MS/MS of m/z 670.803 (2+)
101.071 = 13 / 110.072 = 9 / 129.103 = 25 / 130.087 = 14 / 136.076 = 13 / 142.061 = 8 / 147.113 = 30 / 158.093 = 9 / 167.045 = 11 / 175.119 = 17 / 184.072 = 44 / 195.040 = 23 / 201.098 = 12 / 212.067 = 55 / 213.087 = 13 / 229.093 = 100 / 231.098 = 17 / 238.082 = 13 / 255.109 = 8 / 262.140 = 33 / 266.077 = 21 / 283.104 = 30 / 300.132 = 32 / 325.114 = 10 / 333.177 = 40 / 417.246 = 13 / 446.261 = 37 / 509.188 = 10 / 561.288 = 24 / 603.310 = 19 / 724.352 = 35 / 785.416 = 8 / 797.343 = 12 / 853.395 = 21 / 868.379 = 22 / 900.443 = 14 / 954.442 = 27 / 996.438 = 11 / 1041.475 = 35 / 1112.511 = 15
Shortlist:
* NNASTEYDIADK, probability 99%
Modifications: none
Elemental formula: C55H85N15O24
Theoretical neutral mass: 1339.5892 Da
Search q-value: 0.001
Neutral mass: 1339.591 Da
Interpreted peaks:
147.113 y1
262.140 y2
333.177 y3
446.261 y4
561.288 y5
724.352 y6
853.395 y7
954.442 y8
1041.475 y9
1112.511 y10
229.093 b2
300.132 b3
129.103 y1-H2O
130.087 y1-NH3
212.067 b2-NH3
283.104 b3-NH3
201.098 a2
213.087 TE-H2O internal
231.098 TE internal
509.188 TEYD internal
136.076 imm Y

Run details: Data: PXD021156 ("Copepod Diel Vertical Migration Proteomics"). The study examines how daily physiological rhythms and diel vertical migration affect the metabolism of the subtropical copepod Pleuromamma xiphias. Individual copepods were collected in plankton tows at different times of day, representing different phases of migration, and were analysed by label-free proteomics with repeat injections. Conditions of this sample: organism: Pleuromamma xiphias; material: whole body (single copepod); setting: open ocean, subtropical Atlantic, plankton tow. Proteolytic enzyme: trypsin. Spectra were recorded on Q Exactive using HCD fragmentation.